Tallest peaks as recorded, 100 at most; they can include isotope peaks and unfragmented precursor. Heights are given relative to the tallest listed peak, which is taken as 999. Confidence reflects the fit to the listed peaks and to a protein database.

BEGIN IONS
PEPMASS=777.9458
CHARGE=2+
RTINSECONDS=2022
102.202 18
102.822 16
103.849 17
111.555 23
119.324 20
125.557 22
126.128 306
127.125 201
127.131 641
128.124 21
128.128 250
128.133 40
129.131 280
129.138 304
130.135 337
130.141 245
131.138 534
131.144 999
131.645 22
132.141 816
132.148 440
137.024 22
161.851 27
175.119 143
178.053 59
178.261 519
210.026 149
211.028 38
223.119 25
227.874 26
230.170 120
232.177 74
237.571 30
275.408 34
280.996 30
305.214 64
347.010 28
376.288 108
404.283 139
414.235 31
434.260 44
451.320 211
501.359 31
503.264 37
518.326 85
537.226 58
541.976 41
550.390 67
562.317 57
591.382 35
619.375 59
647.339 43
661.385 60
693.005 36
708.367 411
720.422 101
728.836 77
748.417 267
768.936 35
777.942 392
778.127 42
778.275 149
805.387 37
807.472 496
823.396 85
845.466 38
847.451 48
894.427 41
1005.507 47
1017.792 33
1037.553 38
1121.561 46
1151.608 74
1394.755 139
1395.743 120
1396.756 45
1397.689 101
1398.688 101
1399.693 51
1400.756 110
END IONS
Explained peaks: 126.128 = tag reporter, 127.125 = tag reporter, 127.131 = tag reporter, 128.124 = tag reporter, 128.128 = tag reporter, 128.133 = tag reporter, 129.131 = tag reporter, 129.138 = tag reporter, 130.135 = tag reporter, 130.141 = tag reporter, 131.138 = tag reporter, 131.144 = tag reporter, 132.141 = tag reporter, 132.148 = tag reporter, 305.214 = whole tag, 376.288 = a1, 404.283 = b1, 451.320 = y1, 518.326 = b2, 550.390 = y2, 591.382 = a3, 619.375 = b3, 720.422 = a4, 748.417 = b4, 768.936 = precursor-H2O++, 777.942 = precursor++, 807.472 = y4, 845.466 = b5, 1005.507 = b6, 1037.553 = y6, 1151.608 = y7
Candidates:
1) [+304.2071]-VNTEPC[+57.0215]VK[+304.2071] (secure, 99%)
Chemical formula: C55[13C]14H117N13[15N]4O20S; Monoisotopic mass: 1553.8733 Da; Backbone bonds with an ion: 7 of 7; Protein match: Titin (Ttn, A2ASS6); Location: 30092-30099; Protein's organism: Mus musculus; Neutral mass: 1553.877 Da; Stretches of unproven order: none

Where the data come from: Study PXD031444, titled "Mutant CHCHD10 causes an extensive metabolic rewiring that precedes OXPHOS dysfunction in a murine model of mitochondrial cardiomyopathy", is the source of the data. The sample analysed here came from Mus musculus. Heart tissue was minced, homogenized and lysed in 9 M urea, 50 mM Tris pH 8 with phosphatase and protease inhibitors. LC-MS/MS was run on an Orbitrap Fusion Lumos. Recorded for this sample: material: heart. Digest: trypsin. Acquisition details: instrument Orbitrap Fusion Lumos, fragmentation HCD.